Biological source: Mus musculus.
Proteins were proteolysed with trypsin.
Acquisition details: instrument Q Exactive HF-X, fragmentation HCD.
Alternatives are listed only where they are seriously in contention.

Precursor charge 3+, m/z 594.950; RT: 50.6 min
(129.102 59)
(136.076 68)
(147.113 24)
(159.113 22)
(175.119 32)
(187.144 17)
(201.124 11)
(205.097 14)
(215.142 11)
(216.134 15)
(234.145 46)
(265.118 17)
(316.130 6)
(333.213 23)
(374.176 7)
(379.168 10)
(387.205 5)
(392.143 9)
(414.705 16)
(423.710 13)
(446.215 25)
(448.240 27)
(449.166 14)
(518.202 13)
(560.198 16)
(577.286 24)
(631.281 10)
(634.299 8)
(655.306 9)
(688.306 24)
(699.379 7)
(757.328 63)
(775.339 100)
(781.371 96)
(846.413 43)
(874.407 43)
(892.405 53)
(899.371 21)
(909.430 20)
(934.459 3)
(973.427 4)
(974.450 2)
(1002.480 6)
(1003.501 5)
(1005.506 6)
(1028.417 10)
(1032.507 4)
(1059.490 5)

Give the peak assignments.
129.102: y1-H2O+, 147.113: y1+, 205.097: internal-GF, 216.134: y2-H2O+, 234.145: y2+, 333.213: y3+, 379.168: b7-H2O++, 392.143: internal-FED, 446.215: y8-H2O++, 448.240: y4+, 449.166: internal-GFED, 518.202: b4+, 577.286: y5+, 631.281: b5+, 688.306: b6+, 757.328: b7-H2O+, 775.339: b7+, 781.371: y7+, 846.413: a8+, 874.407: b8+, 892.405: y8-NH3+, 909.430: y8+, 1059.490: b10+

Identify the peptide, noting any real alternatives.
{"MDRDLGSVQGFEDVSK": "99%"}

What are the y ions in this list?
y1, y2, y3, y4, y5, y7 and y8.

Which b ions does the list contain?
b4, b5, b6, b7, b8 and b10.

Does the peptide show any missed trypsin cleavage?
Yes: after R3 (1 in all).